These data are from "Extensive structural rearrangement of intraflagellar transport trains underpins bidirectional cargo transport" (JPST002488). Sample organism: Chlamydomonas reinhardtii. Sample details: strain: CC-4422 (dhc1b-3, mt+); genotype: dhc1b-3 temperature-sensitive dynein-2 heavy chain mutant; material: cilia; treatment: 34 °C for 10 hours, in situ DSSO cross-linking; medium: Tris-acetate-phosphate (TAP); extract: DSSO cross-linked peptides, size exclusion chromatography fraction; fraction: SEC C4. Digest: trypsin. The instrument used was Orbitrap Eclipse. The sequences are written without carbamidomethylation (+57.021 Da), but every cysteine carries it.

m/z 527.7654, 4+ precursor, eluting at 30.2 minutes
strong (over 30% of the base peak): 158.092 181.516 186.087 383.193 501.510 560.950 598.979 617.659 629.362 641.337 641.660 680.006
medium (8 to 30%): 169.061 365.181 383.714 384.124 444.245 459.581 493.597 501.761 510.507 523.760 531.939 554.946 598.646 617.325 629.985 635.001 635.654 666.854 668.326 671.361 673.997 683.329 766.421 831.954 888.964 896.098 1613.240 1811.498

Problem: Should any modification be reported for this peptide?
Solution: No, nothing to report.

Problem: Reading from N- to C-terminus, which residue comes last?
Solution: K, lysine.

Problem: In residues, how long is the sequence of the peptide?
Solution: Length: 19 residues.

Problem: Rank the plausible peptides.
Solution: ANELSDHFSEVLHGKPAEK
Est. probability: 99%

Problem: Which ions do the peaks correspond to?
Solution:
y4: 444.245
y6: 629.362
y7: 766.421
y7++: 383.714
y12++: 671.361
y13+++: 493.597
y14+++: 531.939
y15+++: 560.950
y16+++: 598.646
y17+++: 641.660
b2: 186.087
b2-NH3: 169.061
a2: 158.092